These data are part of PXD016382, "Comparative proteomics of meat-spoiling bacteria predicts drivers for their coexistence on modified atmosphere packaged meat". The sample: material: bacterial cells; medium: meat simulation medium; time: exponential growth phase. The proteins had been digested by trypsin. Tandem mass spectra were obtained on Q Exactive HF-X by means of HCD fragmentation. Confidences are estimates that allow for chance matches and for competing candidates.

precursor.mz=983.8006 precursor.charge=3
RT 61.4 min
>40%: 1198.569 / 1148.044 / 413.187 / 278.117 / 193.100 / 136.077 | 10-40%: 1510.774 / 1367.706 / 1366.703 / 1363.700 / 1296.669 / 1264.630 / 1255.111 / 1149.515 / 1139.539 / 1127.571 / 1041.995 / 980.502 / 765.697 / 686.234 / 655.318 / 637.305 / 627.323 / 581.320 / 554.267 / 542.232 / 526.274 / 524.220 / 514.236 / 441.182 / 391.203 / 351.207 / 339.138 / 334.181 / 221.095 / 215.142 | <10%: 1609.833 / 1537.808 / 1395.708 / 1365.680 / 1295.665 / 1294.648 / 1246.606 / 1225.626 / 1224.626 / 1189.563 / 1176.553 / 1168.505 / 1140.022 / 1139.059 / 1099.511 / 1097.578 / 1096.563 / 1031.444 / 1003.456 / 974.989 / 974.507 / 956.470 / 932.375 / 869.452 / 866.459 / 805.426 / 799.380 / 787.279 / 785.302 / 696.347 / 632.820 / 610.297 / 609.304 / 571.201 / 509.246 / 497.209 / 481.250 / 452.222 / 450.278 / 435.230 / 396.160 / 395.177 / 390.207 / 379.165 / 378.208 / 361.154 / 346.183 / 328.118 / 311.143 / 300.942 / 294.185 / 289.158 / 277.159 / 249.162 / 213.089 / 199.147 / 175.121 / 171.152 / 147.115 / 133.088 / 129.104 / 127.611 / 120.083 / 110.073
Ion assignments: 1148.044 -> y21++, 413.187 -> a4, 278.117 -> b3, 136.077 -> imm Y, 1198.569 -> y22++, 193.100 -> a2, 441.182 -> b4, 351.207 -> y3, 221.095 -> b2, 1264.630 -> y11, 526.274 -> a5, 581.320 -> y5, 1127.571 -> y10, 655.318 -> b6, 627.323 -> a6, 637.305 -> b6-H2O, 980.502 -> y9, 1255.111 -> y23++, 1041.995 -> y19++, 554.267 -> b5, 334.181 -> y3-NH3, 215.142 -> internal IT, 1363.700 -> y12, 1510.774 -> y13, 435.230 -> internal GYIT, 450.278 -> y4, 696.347 -> y6, 1099.511 -> y20++, 866.459 -> y8, 147.115 -> y1, 294.185 -> y2, 129.104 -> y1-H2O, 120.083 -> imm F, 1189.563 -> y22-H2O++, 328.118 -> internal PDD, 632.820 -> y11++, 277.159 -> y2-NH3, 1609.833 -> y14, 213.089 -> internal PD, 805.426 -> y14++, 110.073 -> imm H, 378.208 -> internal YIT
Proposed peptide: GYGYITPDDGGEDVFVHFNGIDMVGFK
Confidence in the match: 0.99
Modifications: none; Formula: C135H189N31O42S; Theoretical neutral mass: 2948.3327 Da; Mass error: +16.0 ppm; Explained intensity: 66%; Backbone bonds with an ion: 20 of 26; Protein match: Cold-shock protein (KII88_01060, A0AB35FXI5); Protein positions: 14-40; Taxon: Leuconostoc gelidum; Measured neutral mass: 2948.380 Da; Order not shown by the fragments: G1-Y2, D9-D13, G20-I21